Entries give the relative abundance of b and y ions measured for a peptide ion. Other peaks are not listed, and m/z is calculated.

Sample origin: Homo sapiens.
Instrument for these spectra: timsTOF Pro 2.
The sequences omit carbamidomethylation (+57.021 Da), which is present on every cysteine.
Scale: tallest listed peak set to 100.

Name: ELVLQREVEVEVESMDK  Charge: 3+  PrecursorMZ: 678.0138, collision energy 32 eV
243.13 | 34.5 = b2,
262.14 | 20.8 = y2,
342.20 | 25.5 = b3,
354.67 | 31.0 = y6²⁺,
393.18 | 74.1 = y3,
434.75 | 40.8 = b7²⁺,
455.29 | 21.6 = b4,
468.72 | 63.9 = y8²⁺,
480.21 | 20.8 = y4,
548.80 | 51.0 = b9²⁺,
598.34 | 52.1 = b10²⁺,
609.25 | 42.7 = y5,
647.30 | 38.4 = y11²⁺,
662.86 | 54.1 = b11²⁺,
708.32 | 70.2 = y6,
712.39 | 27.8 = b12²⁺,
725.35 | 51.0 = y12²⁺,
739.45 | 27.1 = b6,
776.91 | 35.3 = b13²⁺,
789.38 | 64.7 = y13²⁺,
837.37 | 100.0 = y7,
845.92 | 79.2 = y14²⁺,
895.45 | 76.5 = y15²⁺,
936.43 | 51.0 = y8,
943.46 | 26.3 = b16²⁺,
952.00 | 8.6 = y16²⁺,
967.56 | 25.1 = b8,
1065.48 | 24.7 = y9,
1096.60 | 20.8 = b9,
1164.55 | 12.9 = y10,
1195.67 | 46.3 = b10,
1293.59 | 18.4 = y11

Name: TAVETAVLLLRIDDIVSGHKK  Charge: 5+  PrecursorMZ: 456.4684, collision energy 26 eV
401.20 | 41.6 = b4,
556.31 | 50.9 = y10²⁺,
556.32 | 47.8 = y5,
573.29 | 52.2 = b6,
655.39 | 36.0 = y6,
747.44 | 57.1 = y13²⁺,
768.47 | 50.9 = y7,
803.99 | 94.4 = y14²⁺,
905.52 | 100.0 = b17²⁺,
939.56 | 41.6 = y17²⁺

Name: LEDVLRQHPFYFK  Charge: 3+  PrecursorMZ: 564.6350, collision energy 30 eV
243.13 | 42.5 = b2,
294.18 | 35.1 = y2,
351.19 | 27.6 = y5²⁺,
358.16 | 22.1 = b3,
427.74 | 18.5 = b7²⁺,
457.24 | 26.0 = y3,
496.27 | 31.5 = b8²⁺,
544.80 | 14.1 = b9²⁺,
561.80 | 35.1 = y8²⁺,
604.31 | 28.2 = y4,
618.33 | 33.4 = b10²⁺,
618.34 | 30.7 = y9²⁺,
667.87 | 26.8 = y10²⁺,
699.86 | 44.2 = b11²⁺,
701.37 | 77.9 = y5,
725.39 | 100.0 = y11²⁺,
726.41 | 17.7 = b6,
773.40 | 34.0 = b12²⁺,
789.91 | 45.0 = y12²⁺,
838.42 | 12.4 = y6,
854.47 | 21.8 = b7,
966.48 | 28.7 = y7,
991.53 | 36.7 = b8,
1122.58 | 19.3 = y8

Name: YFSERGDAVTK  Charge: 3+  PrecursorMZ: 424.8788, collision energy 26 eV
248.16 | 22.5 = y2,
347.23 | 5.5 = y3,
373.71 | 12.3 = y7²⁺,
398.17 | 3.1 = b3,
418.27 | 10.6 = y4,
438.23 | 6.6 = y8²⁺,
463.70 | 8.6 = b8²⁺,
481.75 | 79.1 = y9²⁺,
533.29 | 6.8 = y5,
555.28 | 100.0 = y10²⁺,
590.31 | 4.8 = y6,
855.36 | 3.9 = b7,
875.46 | 3.4 = y8,
926.40 | 4.0 = b8,
962.49 | 9.9 = y9

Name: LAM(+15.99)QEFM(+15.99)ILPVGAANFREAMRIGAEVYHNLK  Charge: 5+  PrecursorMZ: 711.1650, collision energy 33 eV
332.16 | 44.2 = b3,
374.24 | 22.7 = y3,
387.22 | 40.9 = y6²⁺,
460.22 | 51.4 = b4,
511.30 | 100.0 = y4,
515.77 | 99.4 = y9²⁺,
589.27 | 33.1 = b5,
674.36 | 41.4 = y5,
736.33 | 92.3 = b6,
751.40 | 80.7 = y13²⁺,
773.43 | 50.3 = y6,
883.37 | 49.7 = b7,
967.51 | 85.6 = y16²⁺,
996.45 | 91.7 = b8,
1026.01 | 48.1 = b18²⁺,
1109.54 | 37.6 = b9

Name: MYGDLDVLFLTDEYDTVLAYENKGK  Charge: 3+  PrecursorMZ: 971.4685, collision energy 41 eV
295.11 | 22.3 = b2,
352.13 | 36.9 = b3,
446.27 | 46.1 = y4,
461.75 | 41.1 = y8²⁺,
467.16 | 52.5 = b4,
561.81 | 50.0 = y10²⁺,
575.31 | 29.4 = y5,
580.24 | 47.9 = b5,
695.27 | 100.0 = b6,
738.38 | 20.9 = y6,
794.34 | 47.2 = b7,
809.42 | 27.3 = y7,
822.89 | 44.0 = y14²⁺,
873.42 | 29.1 = y15²⁺,
907.42 | 36.9 = b8,
922.50 | 18.8 = y8,
929.96 | 34.0 = y16²⁺,
1003.49 | 22.7 = y17²⁺,
1021.57 | 19.9 = y9,
1054.49 | 31.9 = b9,
1060.03 | 29.1 = y18²⁺,
1109.57 | 30.2 = y19²⁺,
1167.08 | 32.6 = y20²⁺,
1167.58 | 56.7 = b10,
1223.62 | 17.7 = y21²⁺,
1237.64 | 15.6 = y11,
1281.14 | 36.5 = y22²⁺,
1309.65 | 34.4 = y23²⁺,
1391.18 | 24.8 = y24²⁺,
1644.78 | 15.2 = y14

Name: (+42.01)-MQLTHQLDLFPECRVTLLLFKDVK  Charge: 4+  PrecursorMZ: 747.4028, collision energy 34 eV
246.18 | 26.9 = y2,
302.12 | 84.1 = b2,
415.20 | 37.0 = b3,
431.77 | 58.2 = y7²⁺,
447.73 | 66.5 = b7²⁺,
489.30 | 26.4 = y4,
505.24 | 53.3 = b8²⁺,
516.25 | 31.7 = b4,
561.78 | 74.5 = b9²⁺,
635.32 | 58.2 = b10²⁺,
636.37 | 41.0 = y5,
653.31 | 35.7 = b5,
746.44 | 41.4 = y12²⁺,
749.46 | 62.5 = y6,
781.37 | 40.1 = b6,
859.49 | 100.0 = y14²⁺,
862.54 | 31.3 = y7,
894.45 | 35.3 = b7,
933.02 | 44.0 = y15²⁺,
975.62 | 33.5 = y8,
989.56 | 14.1 = y16²⁺,
1006.49 | 57.7 = b16²⁺,
1009.48 | 68.7 = b8,
1047.08 | 38.3 = y17²⁺,
1063.03 | 36.1 = b17²⁺,
1076.67 | 11.5 = y9,
1119.57 | 20.7 = b18²⁺,
1122.56 | 48.5 = b9,
1167.65 | 30.4 = y19²⁺,
1175.74 | 24.2 = y10,
1176.12 | 36.6 = b19²⁺,
1249.65 | 26.4 = b20²⁺,
1269.63 | 11.5 = b10

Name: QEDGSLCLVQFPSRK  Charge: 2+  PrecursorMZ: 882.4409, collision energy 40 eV
487.30 | 63.1 = y4,
517.19 | 28.3 = b5,
630.27 | 77.6 = b6,
634.37 | 34.9 = y5,
762.43 | 37.5 = y6,
861.49 | 34.9 = y7,
974.58 | 34.2 = y8,
1130.51 | 25.0 = b10,
1134.61 | 100.0 = y9,
1277.58 | 36.8 = b11

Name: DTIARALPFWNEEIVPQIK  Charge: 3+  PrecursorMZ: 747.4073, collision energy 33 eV
260.20 | 53.8 = y2,
349.23 | 44.1 = y6²⁺,
371.22 | 57.6 = b7²⁺,
419.74 | 41.1 = b8²⁺,
485.31 | 100.0 = y4,
493.28 | 31.8 = b9²⁺,
535.30 | 66.5 = y9²⁺,
584.38 | 66.5 = y5,
586.32 | 66.5 = b10²⁺,
628.34 | 39.0 = y10²⁺,
628.34 | 49.6 = b6,
643.34 | 25.4 = b11²⁺,
697.46 | 79.2 = y6,
707.86 | 59.8 = b12²⁺,
741.43 | 74.6 = b7,
750.40 | 63.1 = y12²⁺,
772.38 | 40.7 = b13²⁺,
826.50 | 55.5 = y7,
838.48 | 22.5 = b8,
955.55 | 40.7 = y8,
985.55 | 76.3 = b9,
1012.57 | 32.2 = y17²⁺,
1047.55 | 22.0 = b18²⁺,
1063.09 | 45.8 = y18²⁺,
1069.59 | 24.6 = y9,
1171.63 | 31.8 = b10,
1285.67 | 23.7 = b11,
1402.74 | 19.1 = y11,
1414.71 | 19.1 = b12

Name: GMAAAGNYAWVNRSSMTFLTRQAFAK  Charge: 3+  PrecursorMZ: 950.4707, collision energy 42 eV
260.11 | 59.7 = b3,
331.14 | 58.3 = b4,
402.18 | 52.4 = b5,
573.24 | 100.0 = b7,
720.42 | 19.9 = y6,
821.46 | 40.3 = y7,
928.99 | 27.7 = y16²⁺,
993.42 | 30.1 = b10,
1022.03 | 46.6 = y17²⁺,
1057.55 | 44.7 = y18²⁺,
1139.08 | 57.3 = y19²⁺,
1182.66 | 38.8 = y10,
1196.10 | 39.8 = y20²⁺,
1224.62 | 38.8 = y21²⁺,
1260.13 | 59.7 = y22²⁺,
1295.65 | 20.4 = y23²⁺,
1316.63 | 49.0 = b24²⁺,
1331.17 | 74.8 = y24²⁺,
1352.15 | 45.6 = b25²⁺

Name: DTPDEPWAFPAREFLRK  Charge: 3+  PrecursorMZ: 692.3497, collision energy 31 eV
217.08 | 44.7 = b2,
314.13 | 53.2 = b3,
429.16 | 30.5 = b4,
508.80 | 20.6 = y8²⁺,
558.20 | 26.2 = b5,
582.34 | 34.7 = y9²⁺,
617.86 | 47.9 = y10²⁺,
692.32 | 100.0 = b12²⁺,
692.41 | 30.5 = y5,
710.90 | 53.2 = y11²⁺,
759.42 | 80.5 = y12²⁺,
823.94 | 46.5 = y13²⁺,
881.46 | 43.6 = y14²⁺,
912.37 | 22.3 = b8,
929.98 | 33.0 = y15²⁺,
1059.44 | 26.6 = b9

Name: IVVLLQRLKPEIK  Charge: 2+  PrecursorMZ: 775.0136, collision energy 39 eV
213.16 | 63.2 = b2,
260.20 | 52.2 = y2,
312.23 | 67.1 = b3,
425.31 | 65.2 = b4,
486.29 | 84.5 = y4,
538.40 | 57.4 = b5,
614.39 | 34.2 = y5,
666.45 | 71.6 = b6,
727.47 | 43.9 = y6,
822.56 | 26.4 = b7,
883.57 | 41.9 = y7,
935.64 | 13.5 = b8,
1063.73 | 96.1 = b9,
1124.71 | 37.4 = y9,
1160.79 | 29.7 = b10,
1237.80 | 44.5 = y10,
1289.83 | 24.5 = b11,
1336.87 | 100.0 = y11